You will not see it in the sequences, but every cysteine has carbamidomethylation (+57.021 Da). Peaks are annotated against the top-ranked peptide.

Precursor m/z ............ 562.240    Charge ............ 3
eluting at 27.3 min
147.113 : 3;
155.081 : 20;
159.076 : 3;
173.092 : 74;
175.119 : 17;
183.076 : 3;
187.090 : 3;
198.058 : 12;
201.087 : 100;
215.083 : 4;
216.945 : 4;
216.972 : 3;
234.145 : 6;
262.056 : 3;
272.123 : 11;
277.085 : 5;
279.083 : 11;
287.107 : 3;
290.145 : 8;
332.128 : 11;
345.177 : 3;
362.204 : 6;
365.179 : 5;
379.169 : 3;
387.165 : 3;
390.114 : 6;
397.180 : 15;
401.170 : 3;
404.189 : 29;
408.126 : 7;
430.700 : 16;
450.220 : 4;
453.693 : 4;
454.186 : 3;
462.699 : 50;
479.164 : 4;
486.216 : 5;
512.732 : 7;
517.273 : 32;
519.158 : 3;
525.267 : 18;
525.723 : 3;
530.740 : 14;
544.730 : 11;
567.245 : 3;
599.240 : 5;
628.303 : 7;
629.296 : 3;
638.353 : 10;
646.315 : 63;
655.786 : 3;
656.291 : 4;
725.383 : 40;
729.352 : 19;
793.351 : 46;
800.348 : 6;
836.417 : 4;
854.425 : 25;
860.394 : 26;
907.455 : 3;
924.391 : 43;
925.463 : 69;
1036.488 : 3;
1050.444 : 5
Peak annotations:
| m/z | ion |
|---|---|
| 159.076 | b2 |
| 175.119 | y1 |
| 525.723 | y8^2+ |
| 567.245 | y9-64^2+ |
| 599.240 | y9^2+ |
| 655.786 | y10^2+ |
| 656.291 | y10^2+ M+1 |
| 800.348 | y6 |
| 1050.444 | y8 |
ID: ASSELM(ox)SYCEQHAR
Confidence: 90%
Modified residues: oxidation on M6; Calculated mass: 1683.6981 Da; Intensity explained: 5%; Bond coverage: 6 of 13; Organism: Bos taurus; Measured neutral mass: 1683.698 Da; Residues whose order the peaks leave open: A1-S2, S3-E4, S7-Y8, C9-A13
Probably co-isolated: AEMM(ox)ELNDR [z=2] - b2 201.087, y2 290.145, b3 332.128, y3 404.189, b4 479.164, y4 517.273, y5 646.315, y6 793.351, y7 924.391

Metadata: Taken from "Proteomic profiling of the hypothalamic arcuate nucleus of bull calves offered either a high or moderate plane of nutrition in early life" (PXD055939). Source organism: Bos taurus. Tissue homogenised with beads, protein extracted and digested with the PreOmics iST kit; peptides in 3% acetonitrile/0.1% formic acid analysed by label-free nanoLC-MS/MS on an M-Class UPLC coupled to a Q Exactive HF-X; MaxQuant/Andromeda search. Sample conditions: material: hypothalamic arcuate nucleus. The protein sample was treated with trypsin for digestion. The technique used to fragment the peptides was HCD.